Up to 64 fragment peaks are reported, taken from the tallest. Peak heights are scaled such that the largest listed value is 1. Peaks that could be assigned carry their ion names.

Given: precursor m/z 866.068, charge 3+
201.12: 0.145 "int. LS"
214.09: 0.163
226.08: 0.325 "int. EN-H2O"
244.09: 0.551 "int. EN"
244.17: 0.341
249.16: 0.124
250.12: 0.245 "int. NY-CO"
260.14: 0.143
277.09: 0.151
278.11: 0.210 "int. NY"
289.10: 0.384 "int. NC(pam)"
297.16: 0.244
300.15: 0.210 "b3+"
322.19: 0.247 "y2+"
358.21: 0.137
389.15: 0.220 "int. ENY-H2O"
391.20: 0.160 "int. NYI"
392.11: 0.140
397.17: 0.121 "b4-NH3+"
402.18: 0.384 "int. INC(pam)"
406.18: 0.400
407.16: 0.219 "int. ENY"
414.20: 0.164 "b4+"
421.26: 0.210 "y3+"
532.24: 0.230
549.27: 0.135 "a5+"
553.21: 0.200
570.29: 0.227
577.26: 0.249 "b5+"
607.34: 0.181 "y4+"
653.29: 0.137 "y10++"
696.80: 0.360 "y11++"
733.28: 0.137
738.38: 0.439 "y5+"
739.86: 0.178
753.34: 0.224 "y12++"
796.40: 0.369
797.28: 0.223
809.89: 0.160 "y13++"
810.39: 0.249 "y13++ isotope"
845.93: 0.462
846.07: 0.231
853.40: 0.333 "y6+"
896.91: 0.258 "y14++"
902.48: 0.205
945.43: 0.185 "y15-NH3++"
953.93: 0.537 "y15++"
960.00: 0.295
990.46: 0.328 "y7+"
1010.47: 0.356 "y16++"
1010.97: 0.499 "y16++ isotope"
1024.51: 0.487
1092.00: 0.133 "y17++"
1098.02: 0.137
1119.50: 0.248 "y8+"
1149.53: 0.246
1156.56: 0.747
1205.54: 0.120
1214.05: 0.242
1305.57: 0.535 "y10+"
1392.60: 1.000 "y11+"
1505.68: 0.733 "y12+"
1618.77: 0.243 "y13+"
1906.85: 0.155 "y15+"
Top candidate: AVENYINC(pam)LLSGEEHDMWVFR (0.90)
Modifications: propionamide on C8 | Molecular formula: C115H170N30O35S2 | Monoisotopic mass: 2595.1886 Da | Bonds covered: 16 of 20 | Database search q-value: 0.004 | From protein: Serine-protein kinase ATM (ATM, Q13315) | Residues: 2466-2486 | Taxon: Homo sapiens | Measured neutral mass: 2595.182 Da

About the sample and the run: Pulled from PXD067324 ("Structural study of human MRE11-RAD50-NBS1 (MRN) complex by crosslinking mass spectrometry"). Organism(s): Homo sapiens. Sample details: material: purified recombinant MRN complex with ATM and DNA; strain: Expi293F (expression host); treatment: BS3 crosslinking with 80 bp dsDNA, ATP and ATM; extract: in-gel trypsin digest. Proteins were proteolysed with trypsin. What were the spectra measured on? Orbitrap Exploris 480. Fragments with a clear isotope pattern were recalculated as singly charged ions.